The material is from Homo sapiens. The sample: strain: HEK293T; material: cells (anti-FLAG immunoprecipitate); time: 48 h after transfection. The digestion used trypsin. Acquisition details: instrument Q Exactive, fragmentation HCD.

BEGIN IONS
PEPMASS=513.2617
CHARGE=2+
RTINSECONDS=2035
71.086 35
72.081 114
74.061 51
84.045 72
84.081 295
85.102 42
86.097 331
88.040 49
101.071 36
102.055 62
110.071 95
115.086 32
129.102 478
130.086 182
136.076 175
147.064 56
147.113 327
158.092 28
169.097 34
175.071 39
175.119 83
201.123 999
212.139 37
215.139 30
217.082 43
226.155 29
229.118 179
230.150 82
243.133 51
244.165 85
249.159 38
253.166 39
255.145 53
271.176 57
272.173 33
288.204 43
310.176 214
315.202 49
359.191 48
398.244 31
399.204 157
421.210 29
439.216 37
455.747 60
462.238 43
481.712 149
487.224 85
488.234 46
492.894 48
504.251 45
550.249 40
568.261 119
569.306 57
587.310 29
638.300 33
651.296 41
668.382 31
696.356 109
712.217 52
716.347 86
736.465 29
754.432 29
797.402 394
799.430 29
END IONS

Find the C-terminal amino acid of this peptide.
K, that is, lysine.

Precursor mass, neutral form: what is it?
Applying (m/z − 1.00728) × 2 yields 1024.509 Da.

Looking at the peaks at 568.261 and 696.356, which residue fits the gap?
Taking the difference yields 128.095, in agreement with lysine (K), residue mass 128.095.

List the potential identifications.
1. DITKEEYK (confidence 90%)

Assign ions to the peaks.
T immonium (74.061), E-18 immonium (84.045), K-17 immonium (84.081), L/I immonium (86.097), a1 (88.040), E immonium (102.055), y1-18 (129.102), y1-17 (130.086), Y immonium (136.076), y1 (147.113), a2 (201.123), int. TK-18 (212.139), int. IT (215.139), b2 (229.118), int. TK (230.150), y2 (310.176), int. TKE (359.191), y6^2 (399.204), y3-18 (421.210), y3 (439.216), y7^2 (455.747), int. TKEE (488.234), parent-18^2 (504.251), y4-18 (550.249), y4 (568.261), y5 (696.356), b6 (716.347), y6 (797.402)

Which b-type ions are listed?
b2 and b6.

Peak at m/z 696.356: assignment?
Ion: y5. m/z: 696.356. Corresponds to the last 5 residues (KEEYK), charge 1+.

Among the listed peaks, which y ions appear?
y1, y2, y3, y4, y5, y6 and y7.